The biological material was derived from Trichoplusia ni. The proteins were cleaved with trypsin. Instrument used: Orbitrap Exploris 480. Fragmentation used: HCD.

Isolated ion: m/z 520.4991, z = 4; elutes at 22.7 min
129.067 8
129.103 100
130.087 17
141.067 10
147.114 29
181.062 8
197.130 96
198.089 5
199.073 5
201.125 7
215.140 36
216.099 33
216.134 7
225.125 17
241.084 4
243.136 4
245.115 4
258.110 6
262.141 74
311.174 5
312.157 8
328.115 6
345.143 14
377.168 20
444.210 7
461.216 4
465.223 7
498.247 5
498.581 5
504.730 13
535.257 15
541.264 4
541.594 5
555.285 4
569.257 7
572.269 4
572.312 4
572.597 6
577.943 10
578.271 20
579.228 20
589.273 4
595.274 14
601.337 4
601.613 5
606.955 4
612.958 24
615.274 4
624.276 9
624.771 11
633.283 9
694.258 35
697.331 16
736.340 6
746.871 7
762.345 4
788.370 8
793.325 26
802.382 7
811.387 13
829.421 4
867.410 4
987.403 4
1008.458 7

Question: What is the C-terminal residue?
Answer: Lysine [K].

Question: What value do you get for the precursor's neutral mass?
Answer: It is 2077.967 Da, since (m/z − 1.00728) × 4 gives that value.

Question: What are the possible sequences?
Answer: ELSQEVKQESKVDSDN(deam)DK, 99%

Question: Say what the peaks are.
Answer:
m/z 129.103: y1-H2O
m/z 130.087: y1-NH3
m/z 147.114: y1
m/z 198.089: int(SQ-H2O)
m/z 201.125: int(LS)
m/z 215.140: a2
m/z 216.099: int(SQ)
m/z 216.134: int(SK)
m/z 225.125: b2-H2O
m/z 243.136: b2
m/z 245.115: y2-NH3
m/z 258.110: int(QE)
m/z 262.141: y2
m/z 312.157: b3-H2O
m/z 345.143: int(SQE)
m/z 377.168: y3
m/z 444.210: int(SQEV)
m/z 461.216: y8²⁺
m/z 465.223: y12³⁺
m/z 498.247: y13³⁺
m/z 498.581: y13³⁺ isotope
m/z 504.730: y9²⁺
m/z 541.264: y14³⁺
m/z 541.594: y14³⁺ isotope
m/z 569.257: y10²⁺
m/z 579.228: y5
m/z 612.958: y16³⁺
m/z 624.276: y11-H2O²⁺
m/z 624.771: y11-NH3²⁺
m/z 633.283: y11²⁺
m/z 694.258: y6
m/z 697.331: y12²⁺
m/z 746.871: y13²⁺
m/z 793.325: y7
m/z 802.382: y14-H2O²⁺
m/z 811.387: y14²⁺
m/z 1008.458: y9

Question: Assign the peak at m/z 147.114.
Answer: That peak, m/z 147.114, is y1: the last residue (K), charge 1+.

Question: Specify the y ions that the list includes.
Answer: y1, y2, y3, y5, y6, y7, y8, y9, y10, y11, y12, y13, y14 and y16.

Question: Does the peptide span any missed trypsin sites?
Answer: 2: after K7 and K11.

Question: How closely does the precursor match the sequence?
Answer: The theoretical m/z is 520.4986, which gives an error of +1.0 ppm.